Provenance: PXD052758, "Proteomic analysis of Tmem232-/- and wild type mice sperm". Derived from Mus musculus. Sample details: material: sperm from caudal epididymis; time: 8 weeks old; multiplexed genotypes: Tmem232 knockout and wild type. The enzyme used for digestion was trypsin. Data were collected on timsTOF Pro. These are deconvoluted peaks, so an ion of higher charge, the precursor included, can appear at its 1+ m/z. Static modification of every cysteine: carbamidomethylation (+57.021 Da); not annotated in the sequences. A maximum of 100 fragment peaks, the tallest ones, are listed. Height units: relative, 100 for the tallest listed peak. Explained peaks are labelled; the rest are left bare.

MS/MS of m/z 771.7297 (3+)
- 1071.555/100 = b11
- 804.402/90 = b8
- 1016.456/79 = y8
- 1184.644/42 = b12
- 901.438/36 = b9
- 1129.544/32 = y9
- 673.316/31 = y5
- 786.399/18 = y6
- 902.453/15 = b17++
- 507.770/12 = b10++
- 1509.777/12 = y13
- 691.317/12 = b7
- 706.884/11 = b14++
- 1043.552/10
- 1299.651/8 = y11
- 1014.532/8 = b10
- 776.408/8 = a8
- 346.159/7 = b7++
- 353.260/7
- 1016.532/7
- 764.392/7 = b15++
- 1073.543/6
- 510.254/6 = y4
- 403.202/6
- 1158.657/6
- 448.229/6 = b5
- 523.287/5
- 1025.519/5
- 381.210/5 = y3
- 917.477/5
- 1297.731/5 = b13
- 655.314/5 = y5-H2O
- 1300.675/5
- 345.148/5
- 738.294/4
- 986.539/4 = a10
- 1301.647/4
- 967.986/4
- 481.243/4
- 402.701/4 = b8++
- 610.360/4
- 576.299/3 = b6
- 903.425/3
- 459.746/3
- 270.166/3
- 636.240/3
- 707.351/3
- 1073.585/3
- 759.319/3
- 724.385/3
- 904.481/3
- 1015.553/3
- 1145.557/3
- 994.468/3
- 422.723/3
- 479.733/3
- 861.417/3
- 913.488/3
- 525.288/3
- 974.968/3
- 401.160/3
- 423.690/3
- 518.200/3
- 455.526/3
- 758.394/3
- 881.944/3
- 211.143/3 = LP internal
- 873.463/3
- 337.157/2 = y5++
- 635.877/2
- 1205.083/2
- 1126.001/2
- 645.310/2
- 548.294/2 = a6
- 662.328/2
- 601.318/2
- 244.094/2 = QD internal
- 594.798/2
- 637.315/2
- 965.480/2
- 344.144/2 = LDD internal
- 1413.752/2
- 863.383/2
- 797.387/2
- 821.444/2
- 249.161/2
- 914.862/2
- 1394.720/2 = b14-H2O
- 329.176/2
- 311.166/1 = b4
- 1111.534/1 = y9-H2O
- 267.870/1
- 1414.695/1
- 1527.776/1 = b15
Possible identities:
- PGGVHQDLPLGLLDDIYEFSK (0.90)
Chemical formula: C106H161N25O33; Calculated monoisotopic mass: 2312.1689 Da; Precursor error: -0.7 ppm; Matched intensity: 75%; Bonds covered: 15 of 20; Order taken from the database: P1-V4, F19-K21